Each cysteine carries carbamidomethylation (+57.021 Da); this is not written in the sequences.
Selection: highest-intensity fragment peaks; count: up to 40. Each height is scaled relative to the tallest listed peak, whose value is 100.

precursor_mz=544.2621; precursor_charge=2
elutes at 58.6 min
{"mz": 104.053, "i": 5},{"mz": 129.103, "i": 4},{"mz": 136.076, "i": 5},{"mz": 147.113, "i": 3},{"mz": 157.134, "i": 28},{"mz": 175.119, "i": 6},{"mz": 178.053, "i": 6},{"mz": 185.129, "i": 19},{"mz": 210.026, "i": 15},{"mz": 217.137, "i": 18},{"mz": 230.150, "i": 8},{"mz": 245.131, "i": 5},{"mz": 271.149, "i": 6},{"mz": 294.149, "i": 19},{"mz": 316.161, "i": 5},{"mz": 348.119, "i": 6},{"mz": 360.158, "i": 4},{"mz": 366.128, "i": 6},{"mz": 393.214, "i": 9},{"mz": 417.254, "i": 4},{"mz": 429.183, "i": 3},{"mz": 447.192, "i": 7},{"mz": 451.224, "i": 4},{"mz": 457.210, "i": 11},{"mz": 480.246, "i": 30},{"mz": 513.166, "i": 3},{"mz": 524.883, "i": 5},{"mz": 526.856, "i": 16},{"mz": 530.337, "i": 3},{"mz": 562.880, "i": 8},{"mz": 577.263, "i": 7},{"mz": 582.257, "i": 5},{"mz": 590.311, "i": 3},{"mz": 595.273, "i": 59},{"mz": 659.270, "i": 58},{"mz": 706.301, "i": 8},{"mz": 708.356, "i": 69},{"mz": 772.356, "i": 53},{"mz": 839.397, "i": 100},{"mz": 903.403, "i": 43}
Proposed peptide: ALMIDSYM[Oxidation]K
P(correct): 99%
Could also be: nothing close
PTMs: oxidation on M8
Elemental formula: C47H78N10O15S2
Calculated mass: 1086.5090 Da
Protein: Glycoside hydrolase (CHLRE_03g171050v5, A0A2K3DX29)
Protein's organism: Chlamydomonas reinhardtii
Neutral mass: 1086.510 Da
Fragment matches: 104.053 -> Imm-M | 129.103 -> y(1)-H2O | 136.076 -> Imm-Y | 147.113 -> y(1) | 157.134 -> a(2) | 185.129 -> b(2) | 230.150 -> y(2)-CH4SO | 294.149 -> y(2) | 348.119 -> internal-DSY-H2O | 360.158 -> internal-MID | 366.128 -> internal-DSY | 393.214 -> y(3)-CH4SO | 447.192 -> internal-MIDS | 457.210 -> y(3) | 480.246 -> y(4)-CH4SO | 513.166 -> internal-DSYM[Oxidation] | 595.273 -> y(5)-CH4SO | 659.270 -> y(5) | 708.356 -> y(6)-CH4SO | 772.356 -> y(6) | 839.397 -> y(7)-CH4SO | 903.403 -> y(7)

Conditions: Taxon: Chlamydomonas reinhardtii. The sample: material: isolated lipid droplets; treatment: nitrogen starvation; genotype: abhd1-1 knockout. Protein digestion was performed with trypsin. These spectra were measured on Q Exactive HF.